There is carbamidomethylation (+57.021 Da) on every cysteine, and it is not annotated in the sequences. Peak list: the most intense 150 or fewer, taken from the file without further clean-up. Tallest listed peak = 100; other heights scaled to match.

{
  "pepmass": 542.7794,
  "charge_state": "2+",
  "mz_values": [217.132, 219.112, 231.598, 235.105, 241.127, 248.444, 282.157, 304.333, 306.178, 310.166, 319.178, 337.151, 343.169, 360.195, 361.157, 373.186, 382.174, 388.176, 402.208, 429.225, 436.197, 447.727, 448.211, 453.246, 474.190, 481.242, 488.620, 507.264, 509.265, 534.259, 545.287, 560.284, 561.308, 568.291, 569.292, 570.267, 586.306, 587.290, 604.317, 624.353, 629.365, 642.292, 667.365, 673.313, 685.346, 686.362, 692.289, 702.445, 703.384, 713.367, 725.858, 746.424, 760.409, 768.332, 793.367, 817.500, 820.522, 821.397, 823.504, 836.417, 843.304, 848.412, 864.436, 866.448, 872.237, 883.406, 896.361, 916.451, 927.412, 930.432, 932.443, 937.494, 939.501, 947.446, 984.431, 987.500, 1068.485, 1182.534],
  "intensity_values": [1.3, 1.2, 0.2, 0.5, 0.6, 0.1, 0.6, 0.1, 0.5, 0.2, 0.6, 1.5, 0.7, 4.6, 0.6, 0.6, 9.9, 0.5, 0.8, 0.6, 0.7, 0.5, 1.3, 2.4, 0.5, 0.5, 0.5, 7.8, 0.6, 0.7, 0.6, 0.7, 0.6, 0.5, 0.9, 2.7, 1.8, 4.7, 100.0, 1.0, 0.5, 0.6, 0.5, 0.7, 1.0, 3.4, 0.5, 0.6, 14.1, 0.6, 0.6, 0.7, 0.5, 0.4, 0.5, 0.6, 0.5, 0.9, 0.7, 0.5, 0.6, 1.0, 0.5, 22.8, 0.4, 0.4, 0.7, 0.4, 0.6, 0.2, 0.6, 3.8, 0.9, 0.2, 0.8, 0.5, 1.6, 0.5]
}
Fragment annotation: 360.20 y4, 507.26 y5, 604.32 y6, 703.38 y7, 866.45 y8, 219.11 b2, 382.17 b3, 481.24 b4, 343.17 y4-NH3, 587.29 y6-NH3, 686.36 y7-NH3, 560.28 b5-H2O, 453.25 a4, 235.11 internal AY, 373.19 internal PFGA
Candidate: FAYVPFGAGR (confidence 0.99)
Elemental formula: C53H73N13O12 | Share of listed intensity explained: 79% | Bond coverage: 5 of 9 | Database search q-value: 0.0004 | Protein: Lanosterol 14-alpha demethylase (Cyp51a1, Q8K0C4) | Protein positions: 437-446 | Observed mass: 1083.544 Da | Order taken from the database: F1-A2, G7-R10

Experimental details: The material is from Mus musculus. Protein cleavage by trypsin. These spectra were measured on timsTOF Pro. The software merged each recognised isotope cluster into one peak at charge 1.